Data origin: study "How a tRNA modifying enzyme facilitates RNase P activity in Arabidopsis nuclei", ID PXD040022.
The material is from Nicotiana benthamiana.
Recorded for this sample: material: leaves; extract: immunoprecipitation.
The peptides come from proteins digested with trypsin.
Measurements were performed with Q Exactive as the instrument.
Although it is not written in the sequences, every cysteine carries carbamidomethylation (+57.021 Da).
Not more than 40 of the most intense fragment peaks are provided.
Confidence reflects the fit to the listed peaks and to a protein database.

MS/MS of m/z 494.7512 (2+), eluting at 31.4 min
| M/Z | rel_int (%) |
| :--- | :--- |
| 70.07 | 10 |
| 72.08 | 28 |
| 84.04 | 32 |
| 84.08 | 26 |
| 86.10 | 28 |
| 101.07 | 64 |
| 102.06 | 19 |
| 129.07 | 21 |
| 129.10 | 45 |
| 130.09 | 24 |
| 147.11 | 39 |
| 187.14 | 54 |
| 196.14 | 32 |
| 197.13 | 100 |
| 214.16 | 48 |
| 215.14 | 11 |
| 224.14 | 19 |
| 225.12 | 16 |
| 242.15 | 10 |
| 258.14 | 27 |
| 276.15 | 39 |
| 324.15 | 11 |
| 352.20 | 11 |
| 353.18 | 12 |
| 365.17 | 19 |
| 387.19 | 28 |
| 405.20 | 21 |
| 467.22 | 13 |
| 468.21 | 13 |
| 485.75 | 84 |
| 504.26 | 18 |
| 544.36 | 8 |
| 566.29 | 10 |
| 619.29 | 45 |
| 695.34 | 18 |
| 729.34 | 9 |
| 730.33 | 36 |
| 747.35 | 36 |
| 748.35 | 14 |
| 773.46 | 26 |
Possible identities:
1. QIQDVEEK - 99%
Modifications: none; Monoisotopic mass: 987.4873 Da; Observed mass: 987.488 Da
Peak annotations: 72.08 imm V, 84.04 imm E-H2O, 84.08 imm K-NH3, 86.10 imm L/I, 101.07 a(1), 102.06 imm E, 129.10 y(1)-H2O, 130.09 y(1)-NH3, 147.11 y(1), 214.16 a(2), 224.14 b(2)-H2O, 225.12 b(2)-NH3, 242.15 b(2), 258.14 y(2)-H2O, 276.15 y(2), 352.20 b(3)-H2O, 353.18 b(3)-NH3, 365.17 y(6)-H2O(2+), 387.19 y(3)-H2O, 405.20 y(3), 467.22 b(4)-H2O, 468.21 b(4)-NH3, 485.75 prec-H2O(2+), 504.26 y(4), 566.29 b(5)-H2O, 619.29 y(5), 695.34 b(6)-H2O, 729.34 y(6)-H2O, 730.33 y(6)-NH3, 747.35 y(6)